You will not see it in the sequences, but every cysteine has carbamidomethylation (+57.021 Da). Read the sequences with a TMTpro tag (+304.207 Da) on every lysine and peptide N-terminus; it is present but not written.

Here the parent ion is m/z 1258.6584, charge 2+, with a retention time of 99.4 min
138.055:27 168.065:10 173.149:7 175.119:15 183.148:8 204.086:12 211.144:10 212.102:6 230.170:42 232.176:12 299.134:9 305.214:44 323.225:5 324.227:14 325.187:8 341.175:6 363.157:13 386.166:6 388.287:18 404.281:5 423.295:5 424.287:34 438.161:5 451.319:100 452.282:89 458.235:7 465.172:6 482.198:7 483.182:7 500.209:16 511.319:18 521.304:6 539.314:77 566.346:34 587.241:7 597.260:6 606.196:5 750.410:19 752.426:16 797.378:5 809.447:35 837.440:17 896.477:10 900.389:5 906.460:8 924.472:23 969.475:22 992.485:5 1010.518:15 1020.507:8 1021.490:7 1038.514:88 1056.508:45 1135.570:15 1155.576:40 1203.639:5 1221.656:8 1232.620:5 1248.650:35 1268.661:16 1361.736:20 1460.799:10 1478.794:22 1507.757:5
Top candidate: FSPNSSNPIIVSCGWDK
Conf.: firm, 99%
Modifications: only the fixed ones
Matched intensity: 79%
Bond coverage: 15 of 16
Protein's organism: Mus musculus
Fragment assignments: y1 = 451.319; y2 = 566.346; y3 = 752.426; y4 = 809.447; y5 = 969.475; y6 = 1056.508; y7 = 1155.576; y8 = 1268.661; y10 = 1478.794; b1 = 452.282; b2 = 539.314; b4 = 750.410; b5 = 837.440; b6 = 924.472; b7 = 1038.514; b8 = 1135.570; b9 = 1248.650; b10 = 1361.736; b11 = 1460.799; b2-H2O = 521.304; b6-H2O = 906.460; b7-H2O = 1020.507; b7-NH3 = 1021.490; a1 = 424.287; a2 = 511.319; a6 = 896.477; a7 = 1010.518; int PI-CO = 183.148; int PI = 211.144; int PN = 212.102; int SPN = 299.134; int PII = 324.227; int NPI = 325.187; int SPNS = 386.166; int PIIV = 423.295; int PNSSN = 500.209; int PNSSNP = 597.260; intact tag = 305.214

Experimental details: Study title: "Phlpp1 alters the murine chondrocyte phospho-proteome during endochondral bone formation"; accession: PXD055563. Source species: Mus musculus. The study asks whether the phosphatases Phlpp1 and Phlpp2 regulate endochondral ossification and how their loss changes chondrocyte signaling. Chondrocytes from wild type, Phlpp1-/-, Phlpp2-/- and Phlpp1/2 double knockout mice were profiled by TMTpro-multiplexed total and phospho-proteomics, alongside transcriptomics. The sample: material: chondrocytes; extract: total protein (unenriched); fraction: 02. Enzyme: trypsin. These spectra were measured on Orbitrap Fusion Lumos.